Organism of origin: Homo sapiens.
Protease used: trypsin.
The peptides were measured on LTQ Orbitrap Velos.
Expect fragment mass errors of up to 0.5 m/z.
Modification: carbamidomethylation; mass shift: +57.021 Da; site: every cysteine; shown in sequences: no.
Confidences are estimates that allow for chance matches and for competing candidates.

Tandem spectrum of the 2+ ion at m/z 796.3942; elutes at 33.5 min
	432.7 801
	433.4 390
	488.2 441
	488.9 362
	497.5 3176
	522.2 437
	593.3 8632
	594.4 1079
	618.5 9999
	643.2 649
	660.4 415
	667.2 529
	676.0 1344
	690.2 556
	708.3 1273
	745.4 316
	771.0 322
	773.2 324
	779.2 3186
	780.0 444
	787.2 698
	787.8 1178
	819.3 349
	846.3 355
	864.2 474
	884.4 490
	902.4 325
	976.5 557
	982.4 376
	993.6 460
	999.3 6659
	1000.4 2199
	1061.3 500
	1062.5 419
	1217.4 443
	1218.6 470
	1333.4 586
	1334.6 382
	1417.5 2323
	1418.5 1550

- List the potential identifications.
  LQDLEERDAFAER (99%)

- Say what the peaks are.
  432.7: y7++
497.5: y8++
522.2: y4
593.3: y5
594.4: y5 13C
618.5: y10++
676.0: y11++
690.2: y6-H2O
708.3: y6
787.2: parent-H2O++
846.3: y7-H2O
884.4: b7
976.5: y8-NH3
982.4: b8-NH3
999.3: b8
1000.4: b8 13C
1218.6: y10-NH3
1333.4: y11-NH3
1334.6: y11-NH3 13C
1417.5: b12
1418.5: b12 13C

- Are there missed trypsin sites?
  After R7; 1 in total.

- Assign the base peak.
  m/z 618.5 is identified as y10++, representing the last 10 residues (LEERDAFAER), charge 2+.